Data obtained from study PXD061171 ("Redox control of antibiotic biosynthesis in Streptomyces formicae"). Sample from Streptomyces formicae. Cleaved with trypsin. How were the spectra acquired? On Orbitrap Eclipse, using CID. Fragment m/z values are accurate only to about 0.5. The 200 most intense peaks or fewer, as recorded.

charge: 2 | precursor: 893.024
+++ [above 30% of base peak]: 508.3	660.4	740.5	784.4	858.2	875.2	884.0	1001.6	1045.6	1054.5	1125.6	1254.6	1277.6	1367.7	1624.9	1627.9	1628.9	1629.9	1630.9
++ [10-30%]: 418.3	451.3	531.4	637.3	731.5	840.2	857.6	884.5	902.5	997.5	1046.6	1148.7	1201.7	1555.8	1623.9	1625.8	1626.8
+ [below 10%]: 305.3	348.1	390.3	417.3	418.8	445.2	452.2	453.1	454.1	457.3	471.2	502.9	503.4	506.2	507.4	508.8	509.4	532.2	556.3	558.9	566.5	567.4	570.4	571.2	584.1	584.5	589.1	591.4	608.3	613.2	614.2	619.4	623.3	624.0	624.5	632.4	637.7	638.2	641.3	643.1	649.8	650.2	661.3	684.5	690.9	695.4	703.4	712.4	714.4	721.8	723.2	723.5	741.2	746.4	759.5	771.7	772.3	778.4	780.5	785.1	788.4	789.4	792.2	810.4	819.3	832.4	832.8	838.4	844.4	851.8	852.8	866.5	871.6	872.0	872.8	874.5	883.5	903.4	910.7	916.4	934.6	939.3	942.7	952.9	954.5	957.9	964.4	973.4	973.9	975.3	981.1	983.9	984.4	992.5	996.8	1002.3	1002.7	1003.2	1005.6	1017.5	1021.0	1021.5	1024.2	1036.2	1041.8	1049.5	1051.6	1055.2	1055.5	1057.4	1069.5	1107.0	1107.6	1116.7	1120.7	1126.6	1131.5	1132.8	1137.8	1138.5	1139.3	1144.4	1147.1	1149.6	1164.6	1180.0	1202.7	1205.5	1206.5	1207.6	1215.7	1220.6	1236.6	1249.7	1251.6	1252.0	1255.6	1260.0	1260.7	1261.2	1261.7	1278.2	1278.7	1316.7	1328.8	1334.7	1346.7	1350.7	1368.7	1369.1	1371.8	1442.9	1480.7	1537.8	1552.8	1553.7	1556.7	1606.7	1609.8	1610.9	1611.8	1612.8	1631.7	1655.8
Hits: {"(+304.21)-LIEAGNVFEGK(+304.21)": 0.99}
Modified residues: a TMTpro tag on the N-terminus and a TMTpro tag on K11
Elemental formula: C69[13C]14H135N15[15N]4O23
Bond coverage: 10 of 10
Protein match: Histidine phosphatase family protein (KY5_4587, A0A291QDS7)
Neutral mass: 1784.033 Da
Fragment ions:
  390.3 a1
  418.3 b1
  451.3 y1
  508.3 y2
  531.4 b2
  632.4 a3
  637.3 y3
  660.4 b3
  661.3 b3 isotope
  703.4 a4
  731.5 b4
  784.4 y4
  788.4 b5
  789.4 b5 isotope
  874.5 a6
  883.5 y5
  884.0 precursor-H2O²⁺
  902.5 b6
  903.4 b6 isotope
  997.5 y6
  1001.6 b7
  1054.5 y7
  1107.6 y8-H2O
  1125.6 y8
  1126.6 y8 isotope
  1148.7 b8
  1149.6 b8 isotope
  1236.6 y9-H2O
  1254.6 y9
  1255.6 y9 isotope
  1260.7 b9-NH3
  1277.6 b9
  1316.7 b10-H2O
  1334.7 b10
  1367.7 y10
  1368.7 y10 isotope